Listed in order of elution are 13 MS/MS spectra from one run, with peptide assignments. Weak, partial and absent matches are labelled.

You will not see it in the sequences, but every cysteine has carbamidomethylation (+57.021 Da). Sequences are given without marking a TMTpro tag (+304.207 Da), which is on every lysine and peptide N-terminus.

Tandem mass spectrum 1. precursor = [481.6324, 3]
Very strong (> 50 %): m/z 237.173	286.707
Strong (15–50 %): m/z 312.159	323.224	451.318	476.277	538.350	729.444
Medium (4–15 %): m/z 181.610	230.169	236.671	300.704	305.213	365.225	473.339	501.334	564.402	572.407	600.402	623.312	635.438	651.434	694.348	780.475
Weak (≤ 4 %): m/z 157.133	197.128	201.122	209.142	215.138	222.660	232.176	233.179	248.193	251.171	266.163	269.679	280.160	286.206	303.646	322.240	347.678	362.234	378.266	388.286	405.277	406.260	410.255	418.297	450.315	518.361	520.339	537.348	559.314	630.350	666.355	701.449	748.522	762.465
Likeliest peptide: GNM(ox)ALAIK isolated at M+1
Match probability: 0.85
Also possible: anything else - 0.15
Share of listed intensity explained: 17%; Measured neutral mass: 1441.875 Da (M+1 peak)
Fragment annotation:
451.318	y1
564.402	y2
635.438	y3
748.522	y4
362.234	b1
476.277	b2
623.312	b3
694.348	b4
559.314	b3-CH4SO
630.350	b4-CH4SO
666.355	a4
305.213	intact tag

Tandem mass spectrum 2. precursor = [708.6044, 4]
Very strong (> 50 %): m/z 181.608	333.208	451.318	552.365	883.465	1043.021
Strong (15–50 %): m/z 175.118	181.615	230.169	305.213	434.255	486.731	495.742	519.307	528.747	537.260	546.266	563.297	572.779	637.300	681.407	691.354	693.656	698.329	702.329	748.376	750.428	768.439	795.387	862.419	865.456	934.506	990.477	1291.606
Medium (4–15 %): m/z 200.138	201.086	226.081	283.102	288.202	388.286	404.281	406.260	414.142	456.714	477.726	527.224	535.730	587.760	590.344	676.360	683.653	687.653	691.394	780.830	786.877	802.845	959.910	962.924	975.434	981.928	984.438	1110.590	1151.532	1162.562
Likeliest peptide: EEQGNQTAELQGMNIDSETK isolated at M+1
Match probability: 0.99
Also possible: n/a
Share of listed intensity explained: 40%; Measured neutral mass: 2830.388 Da (M+1 peak)
Fragment annotation:
451.318	y1
552.365	y2
681.407	y3
768.439	y4
883.465	y5
1110.590	y7
434.255	b1
563.297	b2
691.354	b3
748.376	b4
862.419	b5
990.477	b6
1162.562	b8
1291.606	b9
750.428	y4-H2O
865.456	y5-H2O
406.260	a1
305.213	intact tag

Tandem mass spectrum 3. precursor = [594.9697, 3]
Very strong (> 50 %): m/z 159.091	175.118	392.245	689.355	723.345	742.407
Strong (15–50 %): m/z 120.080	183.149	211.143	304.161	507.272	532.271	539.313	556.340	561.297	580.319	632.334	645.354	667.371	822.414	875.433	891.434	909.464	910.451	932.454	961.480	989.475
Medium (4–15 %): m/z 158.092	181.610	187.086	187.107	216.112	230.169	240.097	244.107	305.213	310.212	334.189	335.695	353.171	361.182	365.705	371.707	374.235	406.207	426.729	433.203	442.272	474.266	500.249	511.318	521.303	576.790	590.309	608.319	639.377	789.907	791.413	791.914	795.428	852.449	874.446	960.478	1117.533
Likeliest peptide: SDTDVSMPLVEER isolated at M+1
Match probability: 0.99
Also possible: n/a
Share of listed intensity explained: 47%; Measured neutral mass: 1781.887 Da (M+1 peak)
Fragment annotation:
175.118	y1
304.161	y2
433.203	y3
532.271	y4
645.354	y5
742.407	y6
371.707	y6^2
960.478	y8
392.245	b1
507.272	b2
608.319	b3
723.345	b4
822.414	b5
158.092	y1-NH3
590.309	b3-H2O
891.434	b6-H2O
580.319	a3
183.149	int PL-CO
187.107	int VS
211.143	int PL
310.212	int PLV
305.213	intact tag
961.480	y8 isotope

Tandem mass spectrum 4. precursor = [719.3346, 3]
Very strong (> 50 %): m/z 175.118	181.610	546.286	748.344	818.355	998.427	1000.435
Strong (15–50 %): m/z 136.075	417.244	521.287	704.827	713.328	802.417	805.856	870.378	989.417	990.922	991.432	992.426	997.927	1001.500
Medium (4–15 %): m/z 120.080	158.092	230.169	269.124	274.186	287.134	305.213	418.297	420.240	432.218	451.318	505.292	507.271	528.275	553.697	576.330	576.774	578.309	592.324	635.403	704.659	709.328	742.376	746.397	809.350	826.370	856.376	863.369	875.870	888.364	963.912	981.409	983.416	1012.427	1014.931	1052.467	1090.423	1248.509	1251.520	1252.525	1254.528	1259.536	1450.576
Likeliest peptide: TDASSASSFLDSDELER and a sodium ion in place of a proton (+21.982 Da), position not fixed by the fragments
Match probability: 0.90
Also possible: n/a
Measured neutral mass: 2154.982 Da
Fragment annotation:
175.118	y1
417.244	y3
546.286	y4
748.344	y6
998.427	y8
818.355	y15^2
875.870	y16^2
521.287	b2
592.324	b3
158.092	y1-NH3
287.134	y2-NH3
528.275	y4-H2O
981.409	y8-NH3
809.350	y15-H2O^2
713.328	parent-H2O^3
120.080	imm(F)
305.213	intact tag

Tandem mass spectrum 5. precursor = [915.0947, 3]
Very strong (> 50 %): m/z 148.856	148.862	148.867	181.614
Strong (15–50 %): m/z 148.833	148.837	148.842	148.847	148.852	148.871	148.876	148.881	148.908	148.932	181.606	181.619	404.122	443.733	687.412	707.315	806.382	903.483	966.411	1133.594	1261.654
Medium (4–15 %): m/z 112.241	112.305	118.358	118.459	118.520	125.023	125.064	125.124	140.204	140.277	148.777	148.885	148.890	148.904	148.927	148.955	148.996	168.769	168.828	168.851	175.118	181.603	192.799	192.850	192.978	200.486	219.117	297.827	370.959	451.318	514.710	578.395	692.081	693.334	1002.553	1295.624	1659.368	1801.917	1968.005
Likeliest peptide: DN(deam)GDVCQDCIQMVTDIQTAVR
Match probability: 0.85
Also possible: anything else - 0.15
Share of listed intensity explained: 17%; Measured neutral mass: 2742.262 Da
Fragment annotation:
175.118	y1
687.412	y6
903.483	y8
1002.553	y9
1133.594	y10
1261.654	y11
707.315	b4
806.382	b5
966.411	b6
443.733	y8-NH3^2

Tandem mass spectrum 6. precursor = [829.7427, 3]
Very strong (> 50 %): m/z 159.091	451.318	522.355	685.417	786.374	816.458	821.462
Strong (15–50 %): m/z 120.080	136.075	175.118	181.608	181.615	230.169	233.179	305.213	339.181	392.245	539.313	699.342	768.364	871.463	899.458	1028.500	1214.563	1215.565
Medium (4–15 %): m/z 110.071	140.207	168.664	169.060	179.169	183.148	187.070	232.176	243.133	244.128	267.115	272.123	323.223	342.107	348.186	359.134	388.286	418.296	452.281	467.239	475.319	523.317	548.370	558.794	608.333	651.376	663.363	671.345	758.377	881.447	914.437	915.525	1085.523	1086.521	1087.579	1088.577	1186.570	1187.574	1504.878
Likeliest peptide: SFCSIEGEWN(deam)GVMYAK
Match probability: 0.90
Also possible: n/a
Share of listed intensity explained: 64%; Measured neutral mass: 2486.206 Da
Fragment annotation:
451.318	y1
522.355	y2
685.417	y3
816.458	y4
915.525	y5
1087.579	y7
392.245	b1
539.313	b2
699.342	b3
786.374	b4
899.458	b5
1028.500	b6
1085.523	b7
1214.563	b8
768.364	b4-H2O
881.447	b5-H2O
671.345	a3
758.377	a4
871.463	a5
1186.570	a8
169.060	int EG-H2O
187.070	int EG
243.133	int IE
272.123	int N(deam)GV
359.134	int WN(deam)G
120.080	imm(F)
136.075	imm(Y)
159.091	imm(W)
305.213	intact tag
1086.521	b7 isotope
1215.565	b8 isotope

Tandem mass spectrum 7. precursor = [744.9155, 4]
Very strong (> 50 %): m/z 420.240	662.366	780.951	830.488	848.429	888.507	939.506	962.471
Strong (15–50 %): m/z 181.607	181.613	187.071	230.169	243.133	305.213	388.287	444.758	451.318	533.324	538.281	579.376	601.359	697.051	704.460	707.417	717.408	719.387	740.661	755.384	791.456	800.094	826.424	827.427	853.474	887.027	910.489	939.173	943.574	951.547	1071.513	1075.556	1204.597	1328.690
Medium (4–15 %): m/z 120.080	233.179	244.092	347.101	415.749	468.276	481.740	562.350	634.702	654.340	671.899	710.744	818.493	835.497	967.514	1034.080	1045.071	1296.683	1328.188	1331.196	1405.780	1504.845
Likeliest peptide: DLEGENIEIVFAKPPDQK and a sodium ion in place of a proton (+21.982 Da), position not fixed by the fragments
Match probability: 0.90
Also possible: n/a
Measured neutral mass: 2975.633 Da
Fragment annotation:
451.318	y1
579.376	y2
910.489	y5
671.899	y6^2
707.417	y7^2
780.951	y8^2
830.488	y9^2
887.027	y10^2
951.547	y11^2
634.702	y11^3
420.240	b1
533.324	b2
662.366	b3
719.387	b4
848.429	b5
962.471	b6
1075.556	b7
1204.597	b8
1034.080	b13^2
562.350	y2-NH3
740.661	parent-NH3^4
187.071	int EG
243.133	int LE
244.092	int EN
120.080	imm(F)
305.213	intact tag

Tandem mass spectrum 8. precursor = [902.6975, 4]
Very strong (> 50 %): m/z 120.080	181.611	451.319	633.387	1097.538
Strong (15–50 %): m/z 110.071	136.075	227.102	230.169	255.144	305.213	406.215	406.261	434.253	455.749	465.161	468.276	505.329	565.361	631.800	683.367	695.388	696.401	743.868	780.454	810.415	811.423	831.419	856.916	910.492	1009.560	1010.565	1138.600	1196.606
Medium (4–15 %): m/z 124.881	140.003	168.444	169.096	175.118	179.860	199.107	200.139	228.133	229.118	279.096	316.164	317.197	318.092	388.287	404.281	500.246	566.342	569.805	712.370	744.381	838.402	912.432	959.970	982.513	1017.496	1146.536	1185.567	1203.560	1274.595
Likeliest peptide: TVQFSDDVQVETIEPEPEPAFIDEDK, carrying a sodium ion in place of a proton (+21.982 Da) at an undetermined site
Match probability: 0.90
Also possible: n/a
Measured neutral mass: 3606.761 Da
Fragment annotation:
451.319	y1
566.342	y2
695.388	y3
810.415	y4
743.868	y10^2
856.916	y12^2
406.261	b1
505.329	b2
633.387	b3
780.454	b4
982.513	b6
1097.538	b7
1196.606	b8
912.432	y13-H2O^2
316.164	int PAF
318.092	int SDD
465.161	int FSDD
120.080	imm(F)
305.213	intact tag

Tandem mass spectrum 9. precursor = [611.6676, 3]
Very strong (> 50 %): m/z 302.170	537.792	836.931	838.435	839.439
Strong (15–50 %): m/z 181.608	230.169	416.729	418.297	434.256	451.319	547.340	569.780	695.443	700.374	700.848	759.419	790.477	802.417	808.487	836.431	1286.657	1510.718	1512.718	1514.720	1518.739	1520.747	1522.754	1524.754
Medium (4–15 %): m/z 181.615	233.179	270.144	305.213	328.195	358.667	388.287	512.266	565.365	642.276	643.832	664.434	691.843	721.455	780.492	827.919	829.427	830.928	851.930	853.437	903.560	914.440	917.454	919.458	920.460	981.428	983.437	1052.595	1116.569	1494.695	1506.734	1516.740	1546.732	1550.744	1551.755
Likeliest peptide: ELPDLEDLMK with a sodium ion in place of a proton (+21.982 Da); the site is not settled
Match probability: 0.90
Also possible: n/a
Measured neutral mass: 1831.981 Da
Fragment annotation:
451.319	y1
695.443	y3
416.729	y4^2
537.792	y6^2
1286.657	y8
643.832	y8^2
700.374	y9^2
434.256	b1
547.340	b2
759.419	b4
305.213	intact tag

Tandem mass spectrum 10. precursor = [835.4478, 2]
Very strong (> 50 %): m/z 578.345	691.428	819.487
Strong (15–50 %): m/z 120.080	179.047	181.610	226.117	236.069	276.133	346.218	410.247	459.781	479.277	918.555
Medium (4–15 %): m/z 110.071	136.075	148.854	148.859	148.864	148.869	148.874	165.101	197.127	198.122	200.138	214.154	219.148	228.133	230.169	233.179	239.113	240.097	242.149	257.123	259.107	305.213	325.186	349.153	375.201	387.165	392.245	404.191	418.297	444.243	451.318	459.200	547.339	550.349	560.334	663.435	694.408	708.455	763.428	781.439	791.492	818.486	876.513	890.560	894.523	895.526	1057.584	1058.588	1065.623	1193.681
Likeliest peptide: SSVIQVFQQLGC
Match probability: 0.99
Also possible: n/a
Share of listed intensity explained: 62%; Measured neutral mass: 1668.881 Da
Fragment annotation:
179.047	y1
236.069	y2
349.153	y3
392.245	b1
479.277	b2
578.345	b3
691.428	b4
819.487	b5
918.555	b6
1065.623	b7
1193.681	b8
459.200	y4-H2O
560.334	b3-H2O
550.349	a3
663.435	a4
791.492	a5
890.560	a6
200.138	int QV-CO
214.154	int IQ-CO
228.133	int QV
242.149	int IQ
257.123	int QQ
276.133	int FQ
375.201	int QVF
404.191	int FQQ
120.080	imm(F)
305.213	intact tag

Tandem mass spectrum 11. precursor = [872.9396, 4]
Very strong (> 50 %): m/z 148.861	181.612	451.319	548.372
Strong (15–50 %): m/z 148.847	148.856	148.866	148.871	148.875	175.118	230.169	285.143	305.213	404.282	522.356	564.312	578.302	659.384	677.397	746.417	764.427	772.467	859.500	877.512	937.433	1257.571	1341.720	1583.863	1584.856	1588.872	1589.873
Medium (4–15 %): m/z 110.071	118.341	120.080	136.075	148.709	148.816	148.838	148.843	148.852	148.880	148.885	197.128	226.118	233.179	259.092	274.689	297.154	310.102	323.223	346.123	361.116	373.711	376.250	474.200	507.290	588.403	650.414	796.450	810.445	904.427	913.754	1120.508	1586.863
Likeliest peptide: AMGISIPSPVM(ox)ENNFVDLTEDTEEPK isolated at M+1
Match probability: 0.80
Also possible: anything else - 0.20
Measured neutral mass: 3487.729 Da (M+1 peak)
Fragment annotation:
451.319	y1
548.372	y2
274.689	y2^2
376.250	b1
507.290	b2
564.312	b3
677.397	b4
764.427	b5
877.512	b6
659.384	b4-H2O
746.417	b5-H2O
859.500	b6-H2O
346.123	int TED
120.080	imm(F)
305.213	intact tag

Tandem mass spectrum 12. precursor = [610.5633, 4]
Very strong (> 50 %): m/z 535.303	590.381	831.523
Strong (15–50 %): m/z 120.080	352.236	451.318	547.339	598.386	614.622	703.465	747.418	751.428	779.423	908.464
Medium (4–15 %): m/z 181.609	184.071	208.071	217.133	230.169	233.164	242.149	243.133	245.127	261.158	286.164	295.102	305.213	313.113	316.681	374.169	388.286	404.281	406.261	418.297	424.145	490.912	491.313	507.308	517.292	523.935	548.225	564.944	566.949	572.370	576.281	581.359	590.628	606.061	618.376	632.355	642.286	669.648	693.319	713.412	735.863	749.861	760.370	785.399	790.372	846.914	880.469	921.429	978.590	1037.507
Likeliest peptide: LEAELGNMQGLVEDFK + a calcium ion in place of two protons (+37.947 Da) (site open)
Match probability: 0.90
Also possible: n/a
Measured neutral mass: 2438.224 Da
Fragment annotation:
451.318	y1
598.386	y2
713.412	y3
790.372	y11^2
846.914	y12^2
418.297	b1
547.339	b2
618.376	b3
747.418	b4
581.359	y2-NH3
590.381	a3
606.061	parent-H2O^4
120.080	imm(F)
305.213	intact tag

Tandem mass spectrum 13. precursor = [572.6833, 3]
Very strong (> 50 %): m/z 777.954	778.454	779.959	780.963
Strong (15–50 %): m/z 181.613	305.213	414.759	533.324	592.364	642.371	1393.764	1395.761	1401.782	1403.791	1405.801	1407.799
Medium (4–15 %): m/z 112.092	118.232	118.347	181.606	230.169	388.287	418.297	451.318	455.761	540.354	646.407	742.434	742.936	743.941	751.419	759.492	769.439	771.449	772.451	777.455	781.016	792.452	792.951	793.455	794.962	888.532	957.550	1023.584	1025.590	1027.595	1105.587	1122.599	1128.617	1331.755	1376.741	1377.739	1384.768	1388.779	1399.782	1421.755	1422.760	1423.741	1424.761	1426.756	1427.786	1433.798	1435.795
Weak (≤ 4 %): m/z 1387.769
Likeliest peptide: no confident match
Measured neutral mass: 1715.028 Da

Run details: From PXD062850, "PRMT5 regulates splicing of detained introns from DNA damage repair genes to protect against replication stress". Taxon: Homo sapiens. Sample conditions: material: Merkel cell carcinoma cells. The peptides result from digestion with trypsin. Note that the data were acquired on Orbitrap Eclipse with HCD fragmentation.